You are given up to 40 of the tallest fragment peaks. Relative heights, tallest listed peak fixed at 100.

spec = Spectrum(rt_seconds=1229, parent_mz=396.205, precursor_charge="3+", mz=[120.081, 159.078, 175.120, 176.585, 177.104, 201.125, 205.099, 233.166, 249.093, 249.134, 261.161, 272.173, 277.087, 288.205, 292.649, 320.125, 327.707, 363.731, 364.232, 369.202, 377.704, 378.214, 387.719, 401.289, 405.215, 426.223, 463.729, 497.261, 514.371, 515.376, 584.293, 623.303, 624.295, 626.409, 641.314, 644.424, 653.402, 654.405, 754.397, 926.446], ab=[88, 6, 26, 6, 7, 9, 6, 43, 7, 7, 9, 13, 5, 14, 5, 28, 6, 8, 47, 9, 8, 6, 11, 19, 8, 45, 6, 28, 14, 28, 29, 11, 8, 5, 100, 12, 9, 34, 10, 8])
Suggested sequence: LFGDIGSAGGHR, 99%
Matched intensity: 65%
Bonds covered: 8 of 11
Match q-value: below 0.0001
Source protein: Phosphoesterase (C3Y92_02905, A0A4P6HIM3)
Residues whose order the peaks leave open: L1-F2, G3-D4, G10-H11
Peak labels: imm(F) (120.081) | internal SA (159.078) | y1 (175.120) | internal FG-CO (177.104) | internal FG (205.099) | a2 (233.166) | y5(2+) (249.134) | b2 (261.161) | y6(2+) (292.649) | internal FGD (320.125) | y3 (369.202) | y8(2+) (377.704) | y4 (426.223) | y10(2+) (463.729) | y5 (497.261) | y6 (584.293) | y7-H2O (623.303) | y7-NH3 (624.295) | y7 (641.314) | y8 (754.397) | y10 (926.446)

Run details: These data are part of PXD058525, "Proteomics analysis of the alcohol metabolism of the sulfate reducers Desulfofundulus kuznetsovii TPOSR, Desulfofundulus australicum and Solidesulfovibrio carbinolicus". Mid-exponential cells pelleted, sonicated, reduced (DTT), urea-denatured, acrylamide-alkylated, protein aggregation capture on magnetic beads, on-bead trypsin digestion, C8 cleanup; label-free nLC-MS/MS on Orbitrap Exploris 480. Sample details: material: cells; genotype: wild type; treatment: electron donor: methanol; dose: 20 mM; medium: sulfate basal medium with cobalt and vitamin B12; time: mid-exponential phase. The proteins underwent trypsin digestion. How were the spectra acquired? On Orbitrap Exploris 480, using HCD.